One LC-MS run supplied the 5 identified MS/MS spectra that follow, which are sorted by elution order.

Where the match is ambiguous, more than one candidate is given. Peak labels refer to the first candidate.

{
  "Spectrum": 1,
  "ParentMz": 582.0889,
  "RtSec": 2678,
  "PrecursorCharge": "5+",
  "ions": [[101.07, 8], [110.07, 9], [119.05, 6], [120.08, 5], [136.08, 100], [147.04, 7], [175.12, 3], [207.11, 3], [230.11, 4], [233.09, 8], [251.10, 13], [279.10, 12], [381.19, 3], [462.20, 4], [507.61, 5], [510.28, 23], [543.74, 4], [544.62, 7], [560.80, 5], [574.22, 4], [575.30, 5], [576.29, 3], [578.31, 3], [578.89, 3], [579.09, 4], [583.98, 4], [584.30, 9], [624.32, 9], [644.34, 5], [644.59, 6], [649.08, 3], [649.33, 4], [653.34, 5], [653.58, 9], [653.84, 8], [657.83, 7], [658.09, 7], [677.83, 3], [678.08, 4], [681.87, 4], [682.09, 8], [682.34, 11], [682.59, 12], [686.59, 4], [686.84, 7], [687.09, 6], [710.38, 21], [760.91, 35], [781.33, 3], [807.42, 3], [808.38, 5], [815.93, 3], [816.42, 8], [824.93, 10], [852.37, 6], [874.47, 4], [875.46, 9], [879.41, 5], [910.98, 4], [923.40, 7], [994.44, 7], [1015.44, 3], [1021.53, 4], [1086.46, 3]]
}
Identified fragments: immonium Y at 136.08 | y13++ at 760.91 | y12++ at 710.38 | a2 at 251.10 | b2 at 279.10 | y14++ at 824.93 | y5 at 624.32 | immonium H at 110.07 | y15++ at 875.46 | y14-NH3++ at 816.42 | immonium Q at 101.07 | y13+++ at 507.61 | immonium F at 120.08 | int TQ at 230.11 | y15+++ at 583.98 | y16++ at 910.98 | y11++ at 681.87 | b10++ at 543.74 | b5 at 574.22 | b9 at 1015.44 | b10 at 1086.46 | y14-H2O++ at 815.93
Possible peptides:
1) YDGTHPC[Carbamidomethyl]LAAATQTGKVFIHNPHTRN (0.90)

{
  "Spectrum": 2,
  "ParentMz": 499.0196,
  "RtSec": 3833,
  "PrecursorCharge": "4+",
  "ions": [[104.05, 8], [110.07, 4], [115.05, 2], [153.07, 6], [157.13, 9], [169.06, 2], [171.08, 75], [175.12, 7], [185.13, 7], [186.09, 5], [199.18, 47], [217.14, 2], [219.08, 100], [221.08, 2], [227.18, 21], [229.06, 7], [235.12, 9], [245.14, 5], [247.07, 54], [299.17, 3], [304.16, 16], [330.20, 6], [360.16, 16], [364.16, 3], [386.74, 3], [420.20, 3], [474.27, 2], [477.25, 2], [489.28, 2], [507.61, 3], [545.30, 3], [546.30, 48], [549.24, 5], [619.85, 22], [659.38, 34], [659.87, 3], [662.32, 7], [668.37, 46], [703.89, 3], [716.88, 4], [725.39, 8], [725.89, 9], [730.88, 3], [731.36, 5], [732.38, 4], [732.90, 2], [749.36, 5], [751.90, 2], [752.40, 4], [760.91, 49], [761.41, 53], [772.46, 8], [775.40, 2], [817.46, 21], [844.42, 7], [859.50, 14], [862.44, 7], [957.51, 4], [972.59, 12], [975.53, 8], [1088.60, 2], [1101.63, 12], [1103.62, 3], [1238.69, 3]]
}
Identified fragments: a2 at 219.08 | b2 at 247.07 | y13++ isotope at 761.41 | y13++ at 760.91 | y4 at 546.30 | int LL-CO at 199.18 | y11++ at 668.37 | y5 at 659.38 | y10++ at 619.85 | int LL at 227.18 | y14++ at 817.46 | b3 at 360.16 | y7 at 859.50 | y9 at 1101.63 | y8 at 972.59 | int PH at 235.12 | int LA-CO at 157.13 | y12++ isotope at 725.89 | y12++ at 725.39 | y6 at 772.46 | immonium M at 104.05 | int LA at 185.13 | b2-H2O at 229.06 | y5++ at 330.20 | int AN at 186.09 | y13-NH3++ at 752.40 | y12-NH3++ at 716.88 | immonium H at 110.07 | y6++ at 386.74 | y13+++ at 507.61 | int PHE at 364.16 | y14+++ at 545.30 | int ANPH at 420.20 | y10 at 1238.69 | int LAN at 299.17 | y11-NH3++ at 659.87 | y1-H2O at 115.05 | int PHEL at 477.25 | y13-H2O++ at 751.90
Possible peptides:
1) DMLLANPHELSLLKERN (0.99)

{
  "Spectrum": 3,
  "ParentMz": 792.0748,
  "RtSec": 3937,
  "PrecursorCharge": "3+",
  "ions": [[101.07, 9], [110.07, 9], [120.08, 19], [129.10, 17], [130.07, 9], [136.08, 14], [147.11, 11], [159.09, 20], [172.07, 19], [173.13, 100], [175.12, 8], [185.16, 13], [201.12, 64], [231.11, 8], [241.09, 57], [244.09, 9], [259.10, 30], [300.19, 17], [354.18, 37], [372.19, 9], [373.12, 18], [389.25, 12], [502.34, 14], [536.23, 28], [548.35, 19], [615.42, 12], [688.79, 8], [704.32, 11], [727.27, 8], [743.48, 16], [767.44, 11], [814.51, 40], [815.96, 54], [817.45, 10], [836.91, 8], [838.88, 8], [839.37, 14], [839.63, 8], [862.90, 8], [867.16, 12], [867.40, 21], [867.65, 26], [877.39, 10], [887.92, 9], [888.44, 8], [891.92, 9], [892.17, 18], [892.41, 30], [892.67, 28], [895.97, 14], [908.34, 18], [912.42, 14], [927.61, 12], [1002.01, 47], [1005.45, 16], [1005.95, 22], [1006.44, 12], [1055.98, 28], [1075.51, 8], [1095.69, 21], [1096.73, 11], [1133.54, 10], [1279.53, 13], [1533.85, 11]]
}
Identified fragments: b3-H2O at 241.09 | y15++ at 815.96 | y18++ at 1002.01 | b4-H2O at 354.18 | b3 at 259.10 | int PPPED at 536.23 | y10 at 1095.69 | b2 at 172.07 | y10++ at 548.35 | int PDC[Carbamidomethyl] at 373.12 | y16++ at 895.97 | b12 at 1279.53 | y8 at 927.61 | y14++ at 767.44 | y14 at 1533.85 | b4 at 372.19 | a3 at 231.11 | b7-NH3 at 727.27
Possible peptides:
1) NGSLPDC[Carbamidomethyl]PPPEDPAIAQ[Deamidated]LLKKL (0.90)

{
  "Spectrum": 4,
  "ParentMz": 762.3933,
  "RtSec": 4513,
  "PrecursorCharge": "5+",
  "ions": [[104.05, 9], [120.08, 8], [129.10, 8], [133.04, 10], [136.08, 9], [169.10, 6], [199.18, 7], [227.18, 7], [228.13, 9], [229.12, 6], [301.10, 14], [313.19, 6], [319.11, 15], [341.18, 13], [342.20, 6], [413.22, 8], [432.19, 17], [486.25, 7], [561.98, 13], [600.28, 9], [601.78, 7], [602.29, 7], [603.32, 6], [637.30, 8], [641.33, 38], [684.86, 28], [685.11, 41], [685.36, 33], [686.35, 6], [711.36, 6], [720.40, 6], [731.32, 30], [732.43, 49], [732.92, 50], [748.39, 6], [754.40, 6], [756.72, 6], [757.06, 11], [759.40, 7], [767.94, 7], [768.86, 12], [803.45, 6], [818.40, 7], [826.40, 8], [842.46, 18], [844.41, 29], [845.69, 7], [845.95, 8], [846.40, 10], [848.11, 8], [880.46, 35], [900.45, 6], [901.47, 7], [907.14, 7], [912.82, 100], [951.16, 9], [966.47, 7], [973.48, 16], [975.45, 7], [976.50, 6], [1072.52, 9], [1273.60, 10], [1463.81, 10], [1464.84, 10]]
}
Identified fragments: y27+++ at 912.82 | y14++ at 732.43 | int PAMLLD at 641.33 | y26+++ at 880.46 | b7 at 731.32 | b8 at 844.41 | b4 at 432.19 | b3 at 319.11 | b3-H2O at 301.10 | immonium C(cam) at 133.04 | y14 at 1463.81 | y28+++ at 951.16 | b6 at 600.28 | immonium M at 104.05 | b10 at 1072.52 | b8-H2O at 826.40 | int LPAM at 413.22 | y25+++ at 848.11 | int LL-CO at 199.18 | int LL at 227.18 | y15++ at 767.94 | int LD at 229.12 | int PA at 169.10 | y16++ at 803.45 | int LLD at 342.20 | y19++ at 976.50
Possible peptides:
1) ASC[Carbamidomethyl]LPAMLLDPPPGSHVIDAC[Carbamidomethyl]AAPGNKTSHLAALLKN (0.90)

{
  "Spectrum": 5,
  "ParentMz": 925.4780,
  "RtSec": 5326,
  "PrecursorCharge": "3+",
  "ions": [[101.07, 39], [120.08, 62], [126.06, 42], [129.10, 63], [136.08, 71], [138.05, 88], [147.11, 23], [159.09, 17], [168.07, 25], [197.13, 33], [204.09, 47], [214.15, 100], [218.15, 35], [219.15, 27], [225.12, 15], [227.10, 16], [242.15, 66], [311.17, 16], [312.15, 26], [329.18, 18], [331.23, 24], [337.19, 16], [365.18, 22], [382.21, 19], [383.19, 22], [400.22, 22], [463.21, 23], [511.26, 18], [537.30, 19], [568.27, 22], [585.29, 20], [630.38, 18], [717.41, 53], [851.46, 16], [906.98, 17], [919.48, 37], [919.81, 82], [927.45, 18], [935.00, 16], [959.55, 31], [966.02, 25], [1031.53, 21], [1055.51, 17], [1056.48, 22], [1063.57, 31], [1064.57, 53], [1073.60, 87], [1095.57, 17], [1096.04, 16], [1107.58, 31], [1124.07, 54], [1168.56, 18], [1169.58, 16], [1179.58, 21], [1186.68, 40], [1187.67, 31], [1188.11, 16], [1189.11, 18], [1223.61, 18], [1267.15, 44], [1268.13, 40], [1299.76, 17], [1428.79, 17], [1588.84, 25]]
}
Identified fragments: a2 at 214.15 | y10 at 1073.60 | prec-NH3+++ at 919.81 | b2 at 242.15 | y20++ at 1124.07 | y23++ at 1267.15 | y11 at 1186.68 | a1 at 101.07 | prec-H2O+++ at 919.48 | y9 at 959.55 | b3-NH3 at 312.15 | y14 at 1588.84 | y17++ at 966.02 | b10-NH3 at 1056.48 | b6-NH3 at 568.27 | b4-NH3 at 383.19 | b4 at 400.22 | y18++ at 1031.53 | y21-NH3++ at 1179.58 | b6 at 585.29 | y10++ at 537.30 | b4-H2O at 382.21 | b5-NH3 at 511.26 | b9-H2O at 927.45 | b11-H2O at 1168.56 | y22++ at 1223.61 | b3 at 329.18 | y16-NH3++ at 906.98 | y19++ at 1095.57 | y13 at 1428.79 | b10-H2O at 1055.51 | y12 at 1299.76 | y21++ at 1188.11 | b3-H2O at 311.17 | y15++ at 851.46 | b11-NH3 at 1169.58 | b2-NH3 at 225.12
Possible peptides:
1) QLSAQGQMTQLC[Carbamidomethyl]ELINKSGELLAKN (0.99)

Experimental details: The sample derives from Homo sapiens. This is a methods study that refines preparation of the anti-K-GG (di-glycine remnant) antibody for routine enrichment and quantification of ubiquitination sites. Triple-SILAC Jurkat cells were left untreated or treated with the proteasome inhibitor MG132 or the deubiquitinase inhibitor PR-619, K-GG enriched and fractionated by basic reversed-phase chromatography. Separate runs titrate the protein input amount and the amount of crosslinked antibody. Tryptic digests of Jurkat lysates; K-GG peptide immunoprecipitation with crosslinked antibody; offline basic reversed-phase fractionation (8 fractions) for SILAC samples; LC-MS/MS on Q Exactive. Sample conditions: extract: K-GG peptide immunoprecipitation; dose: 5 mg protein input. The method of fragmentation was HCD.